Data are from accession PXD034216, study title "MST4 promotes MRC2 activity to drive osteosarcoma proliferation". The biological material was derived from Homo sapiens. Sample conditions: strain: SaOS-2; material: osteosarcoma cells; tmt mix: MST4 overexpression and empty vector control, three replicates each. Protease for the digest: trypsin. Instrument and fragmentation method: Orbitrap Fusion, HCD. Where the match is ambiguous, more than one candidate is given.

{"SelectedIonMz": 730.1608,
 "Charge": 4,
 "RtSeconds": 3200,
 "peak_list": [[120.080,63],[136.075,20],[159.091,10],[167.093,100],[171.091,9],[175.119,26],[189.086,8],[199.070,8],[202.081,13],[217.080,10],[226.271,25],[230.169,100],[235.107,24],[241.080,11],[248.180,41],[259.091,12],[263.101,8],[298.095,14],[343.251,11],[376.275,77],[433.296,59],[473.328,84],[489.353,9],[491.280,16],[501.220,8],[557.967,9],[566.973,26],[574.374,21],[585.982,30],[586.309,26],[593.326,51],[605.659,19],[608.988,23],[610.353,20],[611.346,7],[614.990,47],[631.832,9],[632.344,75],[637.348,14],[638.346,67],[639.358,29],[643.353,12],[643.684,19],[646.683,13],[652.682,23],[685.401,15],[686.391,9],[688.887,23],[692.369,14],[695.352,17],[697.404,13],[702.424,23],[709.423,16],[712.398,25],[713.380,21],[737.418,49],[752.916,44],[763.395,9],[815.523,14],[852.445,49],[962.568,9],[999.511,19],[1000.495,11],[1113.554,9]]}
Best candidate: [TMT6plex]-LK[TMT6plex]GEMMDLQH[Carbamidomethyl]GSLFLQTPK[TMT6plex], very likely
Chemical formula: C122[13C]12H220N29[15N]3O35S2 | Precursor mass error: -1.1 ppm | Matched intensity: 40% | Backbone bonds with an ion: 13 of 18 | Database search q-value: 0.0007 | Precursor neutral mass: 2916.614 Da | Order not fixed by the main ion series: K2-D7
Explained peaks: 120.080 (F immonium), 230.169 (tag ion), 343.251 (b1), 376.275 (y1), 473.328 (y2), 566.973 (b10^3+), 574.374 (y3), 585.982 (b11^3+), 614.990 (b12^3+), 632.344 (b7^2+), 652.682 (b13^3+), 685.401 (y4-17), 688.887 (b8^2+), 702.424 (y4), 752.916 (b9^2+), 815.523 (y5)